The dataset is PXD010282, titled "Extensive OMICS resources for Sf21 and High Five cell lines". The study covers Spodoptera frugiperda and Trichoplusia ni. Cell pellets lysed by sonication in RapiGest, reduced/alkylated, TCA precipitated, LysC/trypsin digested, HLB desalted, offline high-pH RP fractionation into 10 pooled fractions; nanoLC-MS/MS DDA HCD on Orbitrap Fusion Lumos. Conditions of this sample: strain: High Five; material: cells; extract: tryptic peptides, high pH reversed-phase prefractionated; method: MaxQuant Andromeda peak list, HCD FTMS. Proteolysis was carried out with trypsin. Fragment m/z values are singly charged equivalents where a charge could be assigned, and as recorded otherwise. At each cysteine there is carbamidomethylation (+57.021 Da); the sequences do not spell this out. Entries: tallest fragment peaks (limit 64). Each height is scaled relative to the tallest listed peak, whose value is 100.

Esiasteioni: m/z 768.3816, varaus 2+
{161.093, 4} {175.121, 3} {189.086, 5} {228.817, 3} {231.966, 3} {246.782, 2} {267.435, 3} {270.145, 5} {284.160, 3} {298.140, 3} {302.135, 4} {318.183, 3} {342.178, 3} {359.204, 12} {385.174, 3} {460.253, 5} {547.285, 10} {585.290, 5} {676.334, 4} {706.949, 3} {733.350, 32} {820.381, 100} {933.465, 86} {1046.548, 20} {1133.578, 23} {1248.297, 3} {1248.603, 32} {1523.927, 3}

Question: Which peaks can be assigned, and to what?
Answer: y1 +R = 175.121 | y3 +PS = 359.204 | y4 +T = 460.253 | y5 +S = 547.285 | y6 +E = 676.334 | y7 +G = 733.350 | y8 +S = 820.381 | y9 +L = 933.465 | y10 +L = 1046.548 | y11 +S = 1133.578 | y12 +D = 1248.603 | b2 +TS = 189.086 | y3-NH3 = 342.178 | b3-H2O = 270.145 | b4-H2O = 385.174 | b6-H2O = 585.290 | a2 = 161.093 | internal SVD = 302.135

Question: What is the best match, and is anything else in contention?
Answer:
- TSVDSLLSGESTPSR (99%)

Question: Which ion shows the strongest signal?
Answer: At m/z 820.381 the ion is y8, which denotes the last 8 residues (SGESTPSR), charge 1+.

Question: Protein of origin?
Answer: Uncharacterized protein LOC113493354 isoform X1 (LOC113493354, A0A7E5VFM0, Trichoplusia ni), residues 403 to 417; number of other genes with the same peptide: 1.

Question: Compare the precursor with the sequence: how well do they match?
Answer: A theoretical m/z of 768.3810 puts the error at +0.8 ppm.

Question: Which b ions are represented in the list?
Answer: b2.